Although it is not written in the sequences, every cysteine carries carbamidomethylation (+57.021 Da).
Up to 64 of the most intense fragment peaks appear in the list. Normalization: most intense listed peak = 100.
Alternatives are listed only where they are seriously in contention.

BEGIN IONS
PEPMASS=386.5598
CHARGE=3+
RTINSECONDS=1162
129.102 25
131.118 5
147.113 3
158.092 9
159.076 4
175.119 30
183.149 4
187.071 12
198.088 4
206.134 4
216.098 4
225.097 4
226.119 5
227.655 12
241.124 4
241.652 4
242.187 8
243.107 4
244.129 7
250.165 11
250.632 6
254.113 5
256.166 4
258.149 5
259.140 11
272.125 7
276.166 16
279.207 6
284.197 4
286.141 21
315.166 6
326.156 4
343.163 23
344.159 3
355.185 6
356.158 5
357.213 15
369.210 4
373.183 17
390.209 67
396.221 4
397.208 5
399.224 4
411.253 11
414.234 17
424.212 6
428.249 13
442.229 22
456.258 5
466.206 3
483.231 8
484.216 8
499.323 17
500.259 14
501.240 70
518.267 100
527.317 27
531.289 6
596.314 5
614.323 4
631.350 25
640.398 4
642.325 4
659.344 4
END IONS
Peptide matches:
  LKDAVIQNTR (firm, 99%)
Modifications: none
Formula: C49H88N16O16
Calculated monoisotopic mass: 1156.6564 Da
Precursor mass error: +1.0 ppm
Share of listed intensity explained: 69%
Organism: Mus musculus
Measured neutral mass: 1156.658 Da
Residues the ladder does not order: L1-K2
Assigned peaks:
- y1-NH3+, 158.092
- internal-DA-CO, 159.076
- y1+, 175.119
- internal-DA, 187.071
- internal-NT-H2O, 198.088
- internal-NT, 216.098
- b2+, 242.187
- internal-QN, 243.107
- internal-KD, 244.129
- y4-H2O++, 250.632
- y2-NH3+, 259.140
- y2+, 276.166
- internal-AVI, 284.197
- internal-DAV, 286.141
- internal-KDA, 315.166
- b3+, 357.213
- y3-NH3+, 373.183
- y3+, 390.209
- internal-DAVI, 399.224
- internal-KDAV, 414.234
- b4+, 428.249
- a5+, 499.323
- y4-H2O+, 500.259
- y4-NH3+, 501.240
- y4+, 518.267
- b5+, 527.317
- y5-NH3+, 614.323
- y5+, 631.350
- b6+, 640.398

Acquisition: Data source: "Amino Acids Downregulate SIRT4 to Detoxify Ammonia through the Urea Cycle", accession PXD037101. Sample organism: Mus musculus. Recorded for this sample: material: liver; extract: carbamyl-lysine peptide immunoenrichment. Proteolytic enzyme: trypsin. Which instrument and fragmentation? Orbitrap Fusion Lumos and HCD.